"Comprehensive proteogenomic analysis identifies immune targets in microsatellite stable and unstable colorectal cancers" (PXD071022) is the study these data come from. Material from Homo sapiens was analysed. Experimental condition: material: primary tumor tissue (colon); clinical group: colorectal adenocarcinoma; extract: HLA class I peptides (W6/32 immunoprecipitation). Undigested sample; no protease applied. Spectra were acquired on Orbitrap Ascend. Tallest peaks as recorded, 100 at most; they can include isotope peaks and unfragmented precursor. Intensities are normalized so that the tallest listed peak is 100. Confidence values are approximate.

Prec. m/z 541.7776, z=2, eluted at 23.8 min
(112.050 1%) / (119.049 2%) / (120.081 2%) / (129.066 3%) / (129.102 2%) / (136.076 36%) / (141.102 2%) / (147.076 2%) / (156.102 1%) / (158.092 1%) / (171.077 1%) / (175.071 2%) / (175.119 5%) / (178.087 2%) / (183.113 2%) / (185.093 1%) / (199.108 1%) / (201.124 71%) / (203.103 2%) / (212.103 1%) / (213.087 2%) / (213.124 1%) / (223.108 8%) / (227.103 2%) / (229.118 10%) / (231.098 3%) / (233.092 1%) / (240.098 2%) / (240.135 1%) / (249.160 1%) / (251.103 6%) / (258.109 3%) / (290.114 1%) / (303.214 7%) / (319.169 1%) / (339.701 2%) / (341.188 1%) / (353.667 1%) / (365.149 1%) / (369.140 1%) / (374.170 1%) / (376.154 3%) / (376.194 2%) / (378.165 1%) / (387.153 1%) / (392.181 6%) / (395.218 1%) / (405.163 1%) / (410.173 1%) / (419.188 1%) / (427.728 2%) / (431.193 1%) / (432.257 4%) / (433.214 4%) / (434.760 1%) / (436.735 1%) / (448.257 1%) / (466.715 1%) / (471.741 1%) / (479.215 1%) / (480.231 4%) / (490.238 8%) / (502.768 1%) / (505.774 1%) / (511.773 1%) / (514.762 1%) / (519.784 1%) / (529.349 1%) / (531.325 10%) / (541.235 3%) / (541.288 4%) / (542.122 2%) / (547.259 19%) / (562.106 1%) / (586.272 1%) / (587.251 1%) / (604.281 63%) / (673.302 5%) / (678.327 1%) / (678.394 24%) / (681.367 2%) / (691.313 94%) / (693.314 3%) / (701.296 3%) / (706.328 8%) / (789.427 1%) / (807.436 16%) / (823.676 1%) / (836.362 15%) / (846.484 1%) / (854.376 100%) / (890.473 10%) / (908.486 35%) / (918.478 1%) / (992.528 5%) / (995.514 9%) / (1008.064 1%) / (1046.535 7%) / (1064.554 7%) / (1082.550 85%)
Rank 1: SSTEFVEKR
Assignment confidence: 99%
Alternative assignments: none in contention
Chemical formula: C46H75N13O17 | Precursor mass error: +0.2 ppm | Explained intensity: 28% | Order taken from the database: none
Peaks accounted for:
y(1) 175.12
y(2) 303.21
y(3) 432.26
y(4) 531.33
y(5) 678.39
y(5)++ 339.70
y(6) 807.44
y(7) 908.49
y(8) 995.51
b(2) 175.07
b(4) 405.16
y(1)-NH3 158.09
y(6)-H2O 789.43
y(6)-H2O++ 395.22
y(7)-H2O 890.47
b(3)-H2O 258.11
b(4)-H2O 387.15
a(2) 147.08
precursor 1082.55
F immonium 120.08
Further peaks fit a co-eluting peptide: DIYSGGGGGGSR [z=2] - b(2) 229.12, y(4) 376.19, b(3) 392.18, y(5) 433.21, b(4) 479.22, y(6) 490.24, y(7) 547.26, y(8) 604.28, y(9) 691.31, y(10) 854.38